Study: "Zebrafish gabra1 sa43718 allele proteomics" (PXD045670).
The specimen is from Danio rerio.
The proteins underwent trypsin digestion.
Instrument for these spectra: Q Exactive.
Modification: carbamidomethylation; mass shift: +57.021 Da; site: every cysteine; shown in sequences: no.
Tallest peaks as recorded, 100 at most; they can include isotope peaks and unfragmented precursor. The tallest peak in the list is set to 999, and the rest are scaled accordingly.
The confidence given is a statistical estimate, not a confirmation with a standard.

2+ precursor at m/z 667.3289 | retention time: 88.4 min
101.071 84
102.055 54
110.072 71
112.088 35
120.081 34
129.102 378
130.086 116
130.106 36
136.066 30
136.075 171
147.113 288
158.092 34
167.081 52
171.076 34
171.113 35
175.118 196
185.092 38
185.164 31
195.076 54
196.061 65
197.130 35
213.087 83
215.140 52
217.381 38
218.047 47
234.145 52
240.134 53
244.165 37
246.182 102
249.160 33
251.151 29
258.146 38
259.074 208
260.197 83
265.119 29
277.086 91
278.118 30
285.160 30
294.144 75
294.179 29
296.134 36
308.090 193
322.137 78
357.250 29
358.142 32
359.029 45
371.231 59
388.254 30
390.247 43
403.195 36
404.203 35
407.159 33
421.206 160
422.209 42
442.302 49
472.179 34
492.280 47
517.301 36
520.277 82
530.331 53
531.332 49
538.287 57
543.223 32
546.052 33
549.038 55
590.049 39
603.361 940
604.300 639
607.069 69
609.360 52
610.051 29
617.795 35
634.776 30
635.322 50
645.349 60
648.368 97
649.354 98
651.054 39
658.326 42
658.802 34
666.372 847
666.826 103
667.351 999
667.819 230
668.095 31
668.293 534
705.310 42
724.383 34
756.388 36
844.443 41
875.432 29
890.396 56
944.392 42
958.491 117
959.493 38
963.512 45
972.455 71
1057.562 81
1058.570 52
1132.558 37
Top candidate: EM(ox)VNAQQEQIK (good, 90%)
Monoisotopic mass: 1332.6344 Da; Error: +6.7 ppm; Explained intensity: 23%; From protein: Plectin isoform X1 (plecb, A0A8M9PDC8); Protein's organism: Danio rerio; Order not shown by the fragments: E1-M2, A5-Q6
Annotated peaks: 129.102 (y1-H2O), 147.113 (y1), 259.074 (b2-H2O), 958.491 (y8), 130.086 (y1-NH3), 277.086 (b2), 101.071 (imm Q), 260.197 (y2), 213.087 (b2-CH4SO), 520.277 (y9-H2O++), 1057.562 (y9), 645.349 (y5), 371.231 (y3-NH3), 102.055 (a1), 1058.570 (y9 isotope), 635.322 (p-CH4SO++), 658.326 (p-H2O++), 844.443 (y7), 959.493 (y8 isotope), 756.388 (y6-NH3), 130.106 (y1-H2O isotope), 517.301 (y4), 472.179 (b4-H2O), 658.802 (p-NH3++), 543.223 (b5-H2O), 358.142 (b3-H2O), 388.254 (y3)